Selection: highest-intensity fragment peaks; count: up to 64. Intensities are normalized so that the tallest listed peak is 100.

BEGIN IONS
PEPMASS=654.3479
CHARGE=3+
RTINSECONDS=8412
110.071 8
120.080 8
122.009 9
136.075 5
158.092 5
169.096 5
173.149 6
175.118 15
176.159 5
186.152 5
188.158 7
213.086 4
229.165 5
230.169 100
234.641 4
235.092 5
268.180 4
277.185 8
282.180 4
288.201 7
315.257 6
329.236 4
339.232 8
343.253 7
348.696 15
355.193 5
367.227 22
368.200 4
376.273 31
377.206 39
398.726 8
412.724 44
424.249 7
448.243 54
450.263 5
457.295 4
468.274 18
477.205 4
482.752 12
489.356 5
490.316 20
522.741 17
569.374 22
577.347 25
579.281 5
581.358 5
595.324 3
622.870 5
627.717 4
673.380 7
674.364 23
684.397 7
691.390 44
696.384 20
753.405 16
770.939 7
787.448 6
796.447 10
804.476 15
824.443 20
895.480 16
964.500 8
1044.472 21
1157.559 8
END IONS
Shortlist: {"[TMT6plex]-HTLDGAAC[Methylthio]LLNSNK[TMT6plex]": "99%"}
Modified residues: a TMT 6/10/11-plex tag on the N-terminus, methylthio (MMTS) blocking on C8 and a TMT 6/10/11-plex tag on K14; Elemental formula: C77[13C]8H143N21[15N]2O25S2; Theoretical neutral mass: 1960.0276 Da; Precursor mass error: -2.9 ppm; Share of listed intensity explained: 74%; Backbone bonds with an ion: 13 of 13; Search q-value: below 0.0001
Fragment annotation: H immonium (110.071); tag ion (230.169); b2 2+ (234.641); b3-H2O 2+ (282.180); a1 (339.232); b4 2+ (348.696); b1 (367.227); b5-H2O 2+ (368.200); y1 (376.273); b5 2+ (377.206); b6 2+ (412.724); b7 2+ (448.243); b2-H2O (450.263); b2 (468.274); y2 (490.316); b8 2+ (522.741); y3 (577.347); b9 2+ (579.281); b3 (581.358); y4-H2O (673.380); y4-NH3 (674.364); y4 (691.390); b4 (696.384); b5 (753.405); y5-NH3 (787.448); a6 (796.447); y5 (804.476); b6 (824.443); b7 (895.480); b8 (1044.472); b9 (1157.559)

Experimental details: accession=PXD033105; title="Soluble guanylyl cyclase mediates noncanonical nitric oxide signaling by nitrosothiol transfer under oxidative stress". The study's record names Mus musculus and Rattus norvegicus. The digest was prepared with trypsin. Instrument = Q Exactive HF.